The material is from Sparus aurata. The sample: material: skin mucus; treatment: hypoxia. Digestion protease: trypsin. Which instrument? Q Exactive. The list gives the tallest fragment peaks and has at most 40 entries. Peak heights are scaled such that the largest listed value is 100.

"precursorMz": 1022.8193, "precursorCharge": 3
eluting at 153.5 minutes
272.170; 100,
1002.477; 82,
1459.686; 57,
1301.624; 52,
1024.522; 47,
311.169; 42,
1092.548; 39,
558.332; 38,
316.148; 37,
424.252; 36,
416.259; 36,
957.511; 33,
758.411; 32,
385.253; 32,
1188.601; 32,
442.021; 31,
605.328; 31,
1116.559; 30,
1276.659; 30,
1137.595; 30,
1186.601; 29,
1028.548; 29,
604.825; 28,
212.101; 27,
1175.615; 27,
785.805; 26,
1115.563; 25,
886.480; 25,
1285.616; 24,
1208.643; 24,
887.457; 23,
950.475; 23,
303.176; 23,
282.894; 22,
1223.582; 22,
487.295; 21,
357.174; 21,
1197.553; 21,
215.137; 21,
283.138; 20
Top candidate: SLDMDGNGVVSFEEFVTFAAAM[Oxidation]TM[Oxidation]VLPR, 60% / another sequence or form, 40%
Fragment matches:
y(2)	272.170
y(10)	1092.548
b(3)	316.148
y(9)-CH4SO	957.511
y(3)	385.253
y(12)-CH4SO	1276.659
y(10)-CH4SO	1028.548
y(11)-CH4SO	1175.615
y(8)-CH4SO	886.480
y(8)	950.475